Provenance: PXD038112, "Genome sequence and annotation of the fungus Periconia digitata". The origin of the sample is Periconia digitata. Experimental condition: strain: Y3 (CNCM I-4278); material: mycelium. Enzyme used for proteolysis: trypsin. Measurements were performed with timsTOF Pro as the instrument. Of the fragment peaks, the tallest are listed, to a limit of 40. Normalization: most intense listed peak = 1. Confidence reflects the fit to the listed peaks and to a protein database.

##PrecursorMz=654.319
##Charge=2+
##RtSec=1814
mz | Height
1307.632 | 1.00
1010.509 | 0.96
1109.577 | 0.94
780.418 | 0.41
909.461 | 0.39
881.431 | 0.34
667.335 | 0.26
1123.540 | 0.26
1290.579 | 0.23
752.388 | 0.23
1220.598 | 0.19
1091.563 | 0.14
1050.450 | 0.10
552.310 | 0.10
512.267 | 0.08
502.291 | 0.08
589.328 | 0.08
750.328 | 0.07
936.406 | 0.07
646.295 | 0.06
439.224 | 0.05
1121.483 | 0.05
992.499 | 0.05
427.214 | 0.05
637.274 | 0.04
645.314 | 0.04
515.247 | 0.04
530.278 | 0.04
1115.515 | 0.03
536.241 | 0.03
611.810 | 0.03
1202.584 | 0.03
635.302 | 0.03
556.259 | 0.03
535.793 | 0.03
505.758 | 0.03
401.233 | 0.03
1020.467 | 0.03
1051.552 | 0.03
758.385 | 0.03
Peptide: SPLEEYSDVLR
Conf.: 0.99
Chemical formula: C57H90N14O21
Calculated monoisotopic mass: 1306.6405 Da
Backbone bonds with an ion: 7 of 10
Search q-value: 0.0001
Measured neutral mass: 1306.623 Da
Matched peaks: y4 (502.291); y5 (589.328); y6 (752.388); y7 (881.431); y9 (1123.540); y10 (1220.598); b4 (427.214); b5 (556.259); b9 (1020.467); y10-H2O (1202.584); b10-H2O (1115.515); prec-H2O^2+ (645.314); prec (1307.632)